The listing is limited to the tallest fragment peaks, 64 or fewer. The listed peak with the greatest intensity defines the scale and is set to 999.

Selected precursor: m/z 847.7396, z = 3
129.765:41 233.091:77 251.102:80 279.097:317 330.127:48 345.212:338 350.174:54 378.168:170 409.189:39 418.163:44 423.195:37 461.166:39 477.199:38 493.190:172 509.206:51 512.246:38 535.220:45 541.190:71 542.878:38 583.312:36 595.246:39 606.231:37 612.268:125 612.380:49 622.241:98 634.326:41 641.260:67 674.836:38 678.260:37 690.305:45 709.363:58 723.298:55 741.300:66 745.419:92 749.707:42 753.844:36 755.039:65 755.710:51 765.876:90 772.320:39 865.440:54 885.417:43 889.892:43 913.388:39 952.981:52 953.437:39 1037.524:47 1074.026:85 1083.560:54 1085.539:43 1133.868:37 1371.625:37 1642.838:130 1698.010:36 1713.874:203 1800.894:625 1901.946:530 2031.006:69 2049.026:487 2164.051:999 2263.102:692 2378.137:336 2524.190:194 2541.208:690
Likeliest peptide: YDVDFTSALNSYKYEGETIPTK
Chance of being right: 0.99
Calculated mass: 2540.1959 Da; Error: +0.4 ppm; Matched intensity: 77%; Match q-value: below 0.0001; From protein: ATP synthase subunit H, mitochondrial (atp14, O59673); Protein positions: 62-83; Precursor neutral mass: 2540.197 Da; Order taken from the database: L9-Y12, Y14-E15, G16-I19, P20-K22
Marked peaks: 251.102 = a2 | 279.097 = b2 | 345.212 = y3 | 350.174 = a3 | 378.168 = b3 | 477.199 = int DVDF | 493.190 = b4 | 583.312 = y10^2 | 622.241 = b5-H2O | 723.298 = b6-H2O | 741.300 = b6 | 745.419 = y7 | 755.039 = y20^3 | 889.892 = b15-H2O^2 | 1037.524 = y9 | 1074.026 = y19-NH3^2 | 1642.838 = y14 | 1713.874 = y15 | 1800.894 = y16 | 1901.946 = y17 | 2031.006 = y18-H2O | 2049.026 = y18 | 2164.051 = y19 | 2263.102 = y20 | 2378.137 = y21 | 2541.208 = precursor

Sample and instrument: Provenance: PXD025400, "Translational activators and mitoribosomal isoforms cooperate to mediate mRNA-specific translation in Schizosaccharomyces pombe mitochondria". The sample was sourced from Schizosaccharomyces pombe 927. Digestion enzyme: trypsin. Spectra from timsTOF Pro.